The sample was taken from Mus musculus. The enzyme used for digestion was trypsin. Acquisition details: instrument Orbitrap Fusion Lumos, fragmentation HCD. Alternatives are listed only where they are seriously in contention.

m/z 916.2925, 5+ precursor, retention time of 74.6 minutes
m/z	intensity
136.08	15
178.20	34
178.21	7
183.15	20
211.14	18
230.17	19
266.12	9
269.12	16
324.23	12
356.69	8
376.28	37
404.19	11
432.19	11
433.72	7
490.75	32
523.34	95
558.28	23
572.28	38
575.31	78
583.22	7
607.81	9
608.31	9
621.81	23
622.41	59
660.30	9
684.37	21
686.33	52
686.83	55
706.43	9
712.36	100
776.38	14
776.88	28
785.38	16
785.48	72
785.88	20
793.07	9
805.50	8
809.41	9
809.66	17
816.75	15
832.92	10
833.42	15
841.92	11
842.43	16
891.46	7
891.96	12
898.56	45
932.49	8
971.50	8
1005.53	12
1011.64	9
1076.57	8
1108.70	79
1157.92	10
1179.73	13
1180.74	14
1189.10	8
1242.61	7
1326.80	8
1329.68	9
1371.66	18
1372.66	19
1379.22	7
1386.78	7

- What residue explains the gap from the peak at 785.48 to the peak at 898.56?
  gap=113.08; residue=leucine or isoleucine (L/I); residue mass=113.08

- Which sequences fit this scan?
  [TMT6plex]-VMDHPGNYVEPTIVTGLAHDAPIVHQETFAPILYVFK[TMT6plex], firm, 99%

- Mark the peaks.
  136.08 imm Y; 183.15 int. PI-CO; 211.14 int. PI; 230.17 intact tag; 266.12 int. HQ; 269.12 int. PGN; 324.23 int. PIL; 356.69 b4^2+; 376.28 y1; 432.19 int. PGNY; 433.72 b6^2+; 490.75 b7^2+; 523.34 y2; 572.28 b8^2+; 575.31 b3; 621.81 b9^2+; 622.41 y3; 660.30 int. PGNYVE; 684.37 a4; 686.33 b10^2+; 686.83 b10^2+ 13C; 712.36 b4; 776.38 b12-H2O^2+; 785.38 b12^2+; 785.48 y4; 785.88 b12^2+ 13C; 809.41 b5; 832.92 b13-H2O^2+; 833.42 b13-H2O^2+ 13C; 841.92 b13^2+; 842.43 b13^2+ 13C; 891.46 b14^2+; 891.96 b14^2+ 13C; 898.56 y5; 1011.64 y6; 1108.70 y7; 1179.73 y8; 1180.74 y8 13C; 1242.61 b9; 1326.80 y9; 1371.66 b10; 1372.66 b10 13C

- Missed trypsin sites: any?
  Zero.

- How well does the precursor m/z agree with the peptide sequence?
  A theoretical m/z of 916.2920 puts the error at +0.6 ppm.